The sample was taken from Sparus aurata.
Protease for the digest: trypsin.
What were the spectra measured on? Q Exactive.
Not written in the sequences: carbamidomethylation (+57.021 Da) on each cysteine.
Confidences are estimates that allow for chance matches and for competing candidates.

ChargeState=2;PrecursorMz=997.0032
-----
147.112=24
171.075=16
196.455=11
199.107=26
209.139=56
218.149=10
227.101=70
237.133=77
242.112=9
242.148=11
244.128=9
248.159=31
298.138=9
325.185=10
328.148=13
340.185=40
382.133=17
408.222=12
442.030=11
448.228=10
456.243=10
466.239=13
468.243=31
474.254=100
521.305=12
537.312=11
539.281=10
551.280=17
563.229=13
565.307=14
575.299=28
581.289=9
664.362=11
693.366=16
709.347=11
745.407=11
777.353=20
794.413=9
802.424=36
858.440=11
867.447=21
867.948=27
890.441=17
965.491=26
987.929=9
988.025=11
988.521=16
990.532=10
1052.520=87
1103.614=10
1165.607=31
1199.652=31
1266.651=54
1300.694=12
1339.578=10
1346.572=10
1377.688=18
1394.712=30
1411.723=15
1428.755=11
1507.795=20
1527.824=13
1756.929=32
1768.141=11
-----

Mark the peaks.
147.112: y1 +K, 248.159: y2 +T, 474.254: y4 +PE, 575.299: y5 +T, 745.407: y7 +GL, 802.424: y8 +G, 965.491: y9 +Y, 1052.520: y10 +S, 1165.607: y11 +I, 1266.651: y12 +T, 1394.712: y13 +Q, 1507.795: y14 +L, 867.447: y16(2+) +PE, 456.243: y4-H2O, 1377.688: y13-NH3, 858.440: y16-H2O(2+), 171.075: b2-H2O, 242.112: b3-H2O, 581.289: b6-H2O, 709.347: b7-H2O, 199.107: int TP, 227.101: int PE, 242.148: int LQ, 298.138: int APE, 328.148: int TPE, 340.185: int PEL, 468.243: int PELQ, 867.948: y16(2+) 13C

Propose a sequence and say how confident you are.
{"TSAPELQTISYGGLTPETK": "good"}

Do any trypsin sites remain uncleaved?
Missed cleavages: none.

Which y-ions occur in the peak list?
y1, y2, y4, y5, y7, y8, y9, y10, y11, y12, y13, y14 and y16.